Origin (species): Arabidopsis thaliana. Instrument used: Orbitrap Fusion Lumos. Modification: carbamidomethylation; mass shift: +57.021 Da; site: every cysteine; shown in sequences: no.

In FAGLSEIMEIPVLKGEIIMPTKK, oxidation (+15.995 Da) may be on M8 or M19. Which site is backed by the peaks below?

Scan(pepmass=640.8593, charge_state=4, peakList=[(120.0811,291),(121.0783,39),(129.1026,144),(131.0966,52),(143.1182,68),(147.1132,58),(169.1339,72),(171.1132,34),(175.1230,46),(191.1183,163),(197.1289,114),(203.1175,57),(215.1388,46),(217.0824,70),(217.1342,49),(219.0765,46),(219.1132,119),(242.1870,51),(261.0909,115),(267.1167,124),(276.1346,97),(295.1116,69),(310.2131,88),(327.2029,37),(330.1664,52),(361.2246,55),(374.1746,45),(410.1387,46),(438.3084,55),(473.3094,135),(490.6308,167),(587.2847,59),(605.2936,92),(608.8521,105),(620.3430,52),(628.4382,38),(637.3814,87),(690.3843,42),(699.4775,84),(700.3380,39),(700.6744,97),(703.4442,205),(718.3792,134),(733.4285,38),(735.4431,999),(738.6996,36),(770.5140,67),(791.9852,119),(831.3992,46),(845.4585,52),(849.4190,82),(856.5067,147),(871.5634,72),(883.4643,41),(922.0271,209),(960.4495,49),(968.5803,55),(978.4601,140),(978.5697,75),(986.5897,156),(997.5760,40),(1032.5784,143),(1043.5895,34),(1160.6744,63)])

The site is M19, that is, FAGLSEIMEIPVLKGEIIM[Oxidation]PTKK. Compatible with y13 3+ at 490.6308, y13 2+ at 735.4431 and y15 2+ at 856.5067: M19. Not compatible: M8.

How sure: 0.99
Assigned peaks: 120.0811 -> imm(F); 129.1026 -> y1-H2O; 143.1182 -> int GL-CO; 147.1132 -> y1; 169.1339 -> int PV-CO; 171.1132 -> int GL; 191.1183 -> a2; 197.1289 -> int PV; 217.0824 -> int SE; 219.1132 -> b2; 242.1870 -> int LK; 261.0909 -> int ME; 276.1346 -> b3; 310.2131 -> int IPV; 327.2029 -> int PTK; 330.1664 -> int LSE; 374.1746 -> int EIM; 438.3084 -> int PVLK; 473.3094 -> y4; 490.6308 -> y13 3+; 587.2847 -> b6-H2O; 605.2936 -> b6; 620.3430 -> y5; 637.3814 -> y11 2+; 690.3843 -> a7; 703.4442 -> y13-CH4SO 2+; 718.3792 -> b7; 733.4285 -> y6; 735.4431 -> y13 2+; 791.9852 -> y14 2+; 849.4190 -> b8; 856.5067 -> y15 2+; 922.0271 -> y16 2+; 960.4495 -> b9-H2O; 968.5803 -> y9-CH4SO; 978.4601 -> b9; 978.5697 -> y17 2+; 1032.5784 -> y9; 1160.6744 -> y10